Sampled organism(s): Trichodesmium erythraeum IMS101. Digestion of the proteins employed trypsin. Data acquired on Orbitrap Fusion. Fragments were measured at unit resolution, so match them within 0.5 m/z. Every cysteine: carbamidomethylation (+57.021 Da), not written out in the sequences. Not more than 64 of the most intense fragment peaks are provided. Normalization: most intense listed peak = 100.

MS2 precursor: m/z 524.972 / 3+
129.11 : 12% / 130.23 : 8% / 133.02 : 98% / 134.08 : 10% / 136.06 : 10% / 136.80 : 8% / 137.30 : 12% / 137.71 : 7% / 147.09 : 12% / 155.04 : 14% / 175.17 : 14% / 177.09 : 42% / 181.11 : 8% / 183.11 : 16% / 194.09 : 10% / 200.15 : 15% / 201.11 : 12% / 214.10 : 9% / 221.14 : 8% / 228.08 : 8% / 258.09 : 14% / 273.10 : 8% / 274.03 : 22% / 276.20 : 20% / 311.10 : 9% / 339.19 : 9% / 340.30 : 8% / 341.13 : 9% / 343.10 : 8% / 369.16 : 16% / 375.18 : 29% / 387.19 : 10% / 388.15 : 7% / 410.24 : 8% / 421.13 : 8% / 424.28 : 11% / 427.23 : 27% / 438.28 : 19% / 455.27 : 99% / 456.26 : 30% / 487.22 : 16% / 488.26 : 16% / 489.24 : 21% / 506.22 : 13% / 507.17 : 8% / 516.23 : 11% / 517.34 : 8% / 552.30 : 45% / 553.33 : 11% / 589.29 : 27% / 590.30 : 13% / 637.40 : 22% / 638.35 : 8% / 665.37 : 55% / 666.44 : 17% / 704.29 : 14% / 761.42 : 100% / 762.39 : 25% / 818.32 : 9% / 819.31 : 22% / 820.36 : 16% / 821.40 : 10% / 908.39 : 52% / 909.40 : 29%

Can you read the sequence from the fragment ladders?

Converting the precursor at m/z 524.972 (3+) to neutral mass gives 1571.894 Da.

We read the y series from the C-terminus, starting from water plus a proton (19.018):
y1 147.09: +128.07 = K/Q
y2 276.20: +129.11 = E
y3 375.18: +98.98 = V
y4 488.26: +113.08 = L/I
y5 589.29: +101.03 = T
y6 704.29: +115.00 = D
y7 761.42: +57.13 = G
y8 908.39: +146.97 = F
Intact peptide (MH+) less the final y ion: 664.51 = a stretch that the mass alone does not identify

Reading the b ions from the N-terminus, with a proton (1.007) as the start:
b(n) 455.27: +454.26 = a stretch that the mass alone does not identify
b(n) 552.30: +97.03 = P
b(n) 665.37: +113.07 = L/I

Reading, N- to C-terminus: <gap 454.26>PLFGDTLVE(K/Q) (unresolved stretches are given as masses). Leu and Ile weigh the same, so both are written L.

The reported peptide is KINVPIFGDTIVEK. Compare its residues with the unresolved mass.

454.26 = KINV (calculated 454.290)
Whole peptide: calculated 1571.892 Da, measured 1571.894.

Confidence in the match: almost certain
Peaks accounted for: y7 (761.42) | b4 (455.27) | b6 (665.37) | y8 (908.39) | b5 (552.30) | b4 isotope (456.26) | y8 isotope (909.40) | y3 (375.18) | y5 (589.29) | y7 isotope (762.39) | a6 (637.40) | y2 (276.20) | y4 (488.26) | y2-H2O (258.09) | y6 (704.29) | y5 isotope (590.30) | y1 (147.09) | b5 isotope (553.33) | b3-NH3 (339.19) | a2 (214.10) | b4++ (228.08)